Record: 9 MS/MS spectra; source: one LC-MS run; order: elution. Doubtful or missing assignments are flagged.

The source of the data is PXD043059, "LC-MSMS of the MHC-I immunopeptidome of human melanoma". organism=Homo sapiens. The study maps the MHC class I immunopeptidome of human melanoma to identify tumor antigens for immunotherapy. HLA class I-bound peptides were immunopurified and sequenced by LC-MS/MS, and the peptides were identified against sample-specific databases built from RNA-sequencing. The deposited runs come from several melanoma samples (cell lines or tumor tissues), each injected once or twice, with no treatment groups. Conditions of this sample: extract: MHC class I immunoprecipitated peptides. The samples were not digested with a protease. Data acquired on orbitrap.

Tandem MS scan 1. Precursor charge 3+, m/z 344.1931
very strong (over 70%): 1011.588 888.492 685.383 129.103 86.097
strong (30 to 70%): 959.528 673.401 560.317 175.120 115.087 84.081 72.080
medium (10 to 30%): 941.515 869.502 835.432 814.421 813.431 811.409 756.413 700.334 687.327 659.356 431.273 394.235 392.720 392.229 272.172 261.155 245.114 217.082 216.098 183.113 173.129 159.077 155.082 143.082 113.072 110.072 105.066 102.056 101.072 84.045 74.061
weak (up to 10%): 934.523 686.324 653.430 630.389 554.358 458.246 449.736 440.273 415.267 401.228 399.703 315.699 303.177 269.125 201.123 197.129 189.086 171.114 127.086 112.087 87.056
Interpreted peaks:
m/z 84.045: immonium E-H2O
m/z 84.081: immonium K-NH3
m/z 86.097: immonium L/I
m/z 101.072: immonium Q
m/z 102.056: immonium E
m/z 112.087: immonium R-NH3
m/z 115.087: a2
m/z 143.082: b2
m/z 175.120: y1
m/z 303.177: y2
m/z 392.229: y6-H2O^2+
m/z 392.720: y6-NH3^2+
m/z 401.228: y6^2+
m/z 431.273: y3
m/z 560.317: y4
m/z 673.401: y5
m/z 888.492: y7
m/z 941.515: y8-H2O
m/z 959.528: y8
First choice: AASQIEKQR, 99%

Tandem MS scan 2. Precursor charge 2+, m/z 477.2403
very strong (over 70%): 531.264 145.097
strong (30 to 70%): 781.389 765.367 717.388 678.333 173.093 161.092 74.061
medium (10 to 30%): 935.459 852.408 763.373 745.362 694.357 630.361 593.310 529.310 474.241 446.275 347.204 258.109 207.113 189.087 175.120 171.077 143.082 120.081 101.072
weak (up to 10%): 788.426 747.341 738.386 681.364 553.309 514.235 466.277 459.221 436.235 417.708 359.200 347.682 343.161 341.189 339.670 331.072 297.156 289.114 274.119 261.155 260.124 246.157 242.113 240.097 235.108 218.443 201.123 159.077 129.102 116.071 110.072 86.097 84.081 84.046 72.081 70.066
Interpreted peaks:
m/z 72.081: immonium V
m/z 74.061: a1
m/z 145.097: a2
m/z 159.077: int(AS)
m/z 161.092: int(ST-CO)
m/z 171.077: int(ST-H2O)
m/z 173.093: b2
m/z 175.120: y1
m/z 189.087: int(ST)
m/z 201.123: int(VT)
m/z 242.113: b3-H2O
m/z 246.157: y2
m/z 260.124: b3
m/z 297.156: y5^2+
m/z 343.161: b4-H2O
m/z 347.204: y3
m/z 347.682: y6^2+
m/z 417.708: y8-H2O^2+
m/z 446.275: y4
m/z 529.310: y5-CH4SO
m/z 593.310: y5
m/z 630.361: y6-CH4SO
m/z 694.357: y6
m/z 717.388: y7-CH4SO
m/z 763.373: y7-H2O
m/z 781.389: y7
m/z 788.426: y8-CH4SO
First choice: TASTM(ox)VTAR, 99%

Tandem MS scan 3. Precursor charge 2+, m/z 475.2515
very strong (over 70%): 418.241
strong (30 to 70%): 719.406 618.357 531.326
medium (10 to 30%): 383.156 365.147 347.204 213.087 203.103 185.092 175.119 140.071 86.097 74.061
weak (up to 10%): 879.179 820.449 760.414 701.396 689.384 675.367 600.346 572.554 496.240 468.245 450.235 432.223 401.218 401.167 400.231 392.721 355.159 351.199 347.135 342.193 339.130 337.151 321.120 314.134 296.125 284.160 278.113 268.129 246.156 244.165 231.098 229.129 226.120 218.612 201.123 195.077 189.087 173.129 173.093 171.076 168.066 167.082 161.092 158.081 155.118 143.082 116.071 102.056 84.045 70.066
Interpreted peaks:
m/z 74.061: immonium T
m/z 84.045: immonium E-H2O
m/z 86.097: immonium L/I
m/z 102.056: a1
m/z 161.092: int(TS-CO)
m/z 171.076: int(TS-H2O)
m/z 173.093: int(AT)
m/z 173.129: int(SI-CO)
m/z 175.119: y1
m/z 189.087: int(TS)
m/z 201.123: int(SI)
m/z 203.103: a2
m/z 213.087: b2-H2O
m/z 229.129: y2-NH3
m/z 231.098: b2
m/z 246.156: y2
m/z 314.134: b3-H2O
m/z 347.204: y3
m/z 351.199: y7-H2O^2+
m/z 400.231: y4-H2O
m/z 401.167: b4-H2O
m/z 401.218: y4-NH3
m/z 418.241: y4
m/z 531.326: y5
m/z 600.346: y6-H2O
m/z 618.357: y6
m/z 701.396: y7-H2O
m/z 719.406: y7
m/z 820.449: y8
First choice: ETTSIATAR, 99%

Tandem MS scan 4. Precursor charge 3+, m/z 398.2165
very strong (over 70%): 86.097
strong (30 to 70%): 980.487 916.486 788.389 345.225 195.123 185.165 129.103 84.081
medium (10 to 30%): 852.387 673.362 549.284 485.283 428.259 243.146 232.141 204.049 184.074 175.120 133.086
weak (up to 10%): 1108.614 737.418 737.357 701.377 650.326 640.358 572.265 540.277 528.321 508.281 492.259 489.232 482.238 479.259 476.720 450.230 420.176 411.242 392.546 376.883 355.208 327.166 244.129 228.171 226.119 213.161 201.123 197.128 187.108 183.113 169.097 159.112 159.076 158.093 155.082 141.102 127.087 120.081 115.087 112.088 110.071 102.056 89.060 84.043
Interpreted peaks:
m/z 84.081: immonium K-NH3
m/z 86.097: immonium L/I
m/z 112.088: immonium R-NH3
m/z 158.093: y1-NH3
m/z 159.076: int(TG)
m/z 175.120: y1
m/z 185.165: a2
m/z 213.161: b2
m/z 228.171: int(VK)
m/z 232.141: y2
m/z 244.129: int(KD)
m/z 345.225: y3
m/z 376.883: parent-CH4SO^3+
m/z 392.546: parent-NH3^3+
m/z 428.259: y4-CH4SO
m/z 482.238: y9-NH3^2+
m/z 485.283: y5-CH4SO
m/z 492.259: y4
m/z 508.281: y10-CH4SO^2+
m/z 540.277: y10^2+
m/z 549.284: y5
m/z 650.326: y6
m/z 673.362: y7-CH4SO
m/z 701.377: b7
m/z 737.357: y7
m/z 788.389: y8-CH4SO
m/z 852.387: y8
m/z 916.486: y9-CH4SO
m/z 980.487: y9
First choice: LVKDSTGM(ox)LGR, 99%

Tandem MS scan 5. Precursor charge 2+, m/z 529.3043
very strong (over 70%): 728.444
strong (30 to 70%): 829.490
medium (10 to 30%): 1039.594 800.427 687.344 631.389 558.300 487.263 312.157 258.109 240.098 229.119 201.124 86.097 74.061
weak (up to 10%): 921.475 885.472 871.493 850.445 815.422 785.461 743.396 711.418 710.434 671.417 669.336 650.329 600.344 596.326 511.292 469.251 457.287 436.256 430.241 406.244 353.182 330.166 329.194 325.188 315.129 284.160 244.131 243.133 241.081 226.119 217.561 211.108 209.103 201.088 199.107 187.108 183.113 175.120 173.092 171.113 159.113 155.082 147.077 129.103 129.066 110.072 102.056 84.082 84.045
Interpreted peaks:
m/z 74.061: immonium T
m/z 84.045: immonium E-H2O
m/z 84.082: immonium K-NH3
m/z 86.097: immonium L/I
m/z 102.056: a1
m/z 129.103: y1-H2O
m/z 171.113: int(LG)
m/z 187.108: y2-NH3
m/z 199.107: int(TP)
m/z 201.124: a2
m/z 211.108: b2-H2O
m/z 229.119: b2
m/z 312.157: b3-H2O
m/z 330.166: b3
m/z 406.244: y8-H2O^2+
m/z 631.389: y6
m/z 710.434: y7-H2O
m/z 711.418: y7-NH3
m/z 728.444: y7
m/z 829.490: y8
First choice: EVTPTGRLGK, 90%

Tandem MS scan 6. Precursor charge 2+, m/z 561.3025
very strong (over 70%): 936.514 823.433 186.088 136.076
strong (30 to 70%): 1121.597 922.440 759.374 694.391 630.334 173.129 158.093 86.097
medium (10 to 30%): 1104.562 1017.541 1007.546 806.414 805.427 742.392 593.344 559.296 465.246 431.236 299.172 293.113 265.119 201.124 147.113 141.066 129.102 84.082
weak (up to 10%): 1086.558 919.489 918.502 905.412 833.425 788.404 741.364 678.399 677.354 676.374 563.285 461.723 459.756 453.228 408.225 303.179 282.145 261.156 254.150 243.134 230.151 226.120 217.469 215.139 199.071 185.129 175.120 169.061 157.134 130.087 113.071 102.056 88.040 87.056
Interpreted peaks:
m/z 84.082: immonium K-NH3
m/z 86.097: immonium L/I
m/z 87.056: a1
m/z 102.056: immonium E
m/z 129.102: y1-H2O
m/z 130.087: y1-NH3
m/z 147.113: y1
m/z 157.134: int(AI-CO)
m/z 158.093: a2
m/z 169.061: b2-NH3
m/z 185.129: int(AI)
m/z 186.088: b2
m/z 215.139: int(IE-CO)
m/z 230.151: int(TK)
m/z 243.134: int(IE)
m/z 261.156: y2
m/z 282.145: b3-NH3
m/z 299.172: b3
m/z 408.225: y3
m/z 459.756: y8-H2O^2+
m/z 465.246: y4
m/z 593.344: y5
m/z 676.374: y6-H2O
m/z 694.391: y6
m/z 805.427: y7-H2O
m/z 806.414: y7-NH3
m/z 823.433: y7
m/z 918.502: y8-H2O
m/z 919.489: y8-NH3
m/z 936.514: y8
m/z 1007.546: y9
m/z 1121.597: parent
First choice: NAIETKGFNK, 99%
Likely interfering peptide: SLYEAQQQR [z=2] - y1 175.120, b2 201.124, y2 303.179, y3 431.236, y4 559.296, y5 630.334, y6 759.374, y7 922.440

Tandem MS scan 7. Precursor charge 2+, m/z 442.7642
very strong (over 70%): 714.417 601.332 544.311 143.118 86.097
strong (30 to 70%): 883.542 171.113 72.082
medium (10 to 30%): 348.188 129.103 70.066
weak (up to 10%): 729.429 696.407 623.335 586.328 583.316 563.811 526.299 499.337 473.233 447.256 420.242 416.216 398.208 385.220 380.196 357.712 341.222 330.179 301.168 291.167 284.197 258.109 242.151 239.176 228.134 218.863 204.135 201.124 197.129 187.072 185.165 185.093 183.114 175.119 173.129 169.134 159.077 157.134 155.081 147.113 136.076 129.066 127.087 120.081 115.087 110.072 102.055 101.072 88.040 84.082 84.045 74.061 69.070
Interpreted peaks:
m/z 70.066: immonium P
m/z 72.082: immonium V
m/z 84.082: immonium K-NH3
m/z 86.097: immonium L/I
m/z 127.087: int(GP-CO)
m/z 129.103: y1-H2O
m/z 143.118: a2
m/z 147.113: y1
m/z 155.081: int(GP)
m/z 169.134: int(PV-CO)
m/z 171.113: b2
m/z 197.129: int(PV)
m/z 204.135: y2
m/z 284.197: b3
m/z 291.167: y3
m/z 301.168: y7^2+
m/z 330.179: y4-H2O
m/z 341.222: b4
m/z 348.188: y4
m/z 357.712: y8^2+
m/z 398.208: int(PVGSG)
m/z 447.256: y5
m/z 526.299: y6-H2O
m/z 544.311: y6
m/z 583.316: y7-H2O
m/z 601.332: y7
m/z 696.407: y8-H2O
m/z 714.417: y8
First choice: AVIGPVGSGK, 99%

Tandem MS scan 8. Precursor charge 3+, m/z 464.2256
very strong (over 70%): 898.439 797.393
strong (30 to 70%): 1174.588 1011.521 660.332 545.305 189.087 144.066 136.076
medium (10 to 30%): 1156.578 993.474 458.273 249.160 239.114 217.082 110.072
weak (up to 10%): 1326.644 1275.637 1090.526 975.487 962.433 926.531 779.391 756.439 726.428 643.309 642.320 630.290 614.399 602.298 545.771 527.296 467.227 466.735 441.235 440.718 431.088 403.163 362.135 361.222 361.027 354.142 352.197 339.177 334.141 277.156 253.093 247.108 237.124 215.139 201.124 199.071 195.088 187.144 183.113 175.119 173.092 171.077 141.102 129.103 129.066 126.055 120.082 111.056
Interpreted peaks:
m/z 110.072: immonium H
m/z 136.076: immonium Y
m/z 175.119: y1
m/z 187.144: int(LT-CO)
m/z 189.087: a2
m/z 199.071: b2-H2O
m/z 215.139: int(LT)
m/z 217.082: b2
m/z 239.114: int(TH)
m/z 249.160: int(YL-CO)
m/z 253.093: int(HD)
m/z 277.156: int(YL)
m/z 352.197: int(LTH)
m/z 354.142: int(THD)
m/z 361.222: y3
m/z 362.135: b3-H2O
m/z 440.718: y8-H2O^2+
m/z 458.273: y4
m/z 467.227: int(LTHD)
m/z 527.296: y5-H2O
m/z 545.305: y5
m/z 642.320: y6-H2O
m/z 643.309: y6-NH3
m/z 660.332: y6
m/z 797.393: y7
m/z 898.439: y8
m/z 1011.521: y9
m/z 1156.578: y10-H2O
m/z 1174.588: y10
m/z 1275.637: y11
First choice: DTYLTHDSPSVR, 99%

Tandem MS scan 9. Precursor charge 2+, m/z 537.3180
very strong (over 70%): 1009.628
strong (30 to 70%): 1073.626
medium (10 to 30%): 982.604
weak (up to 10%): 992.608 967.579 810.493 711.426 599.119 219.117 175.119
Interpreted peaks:
m/z 175.119: y1
m/z 219.117: a2
m/z 711.426: y7-NH3
m/z 810.493: y8-NH3
m/z 1073.626: parent
First choice: M(ox)VVGRGLLGR, 60%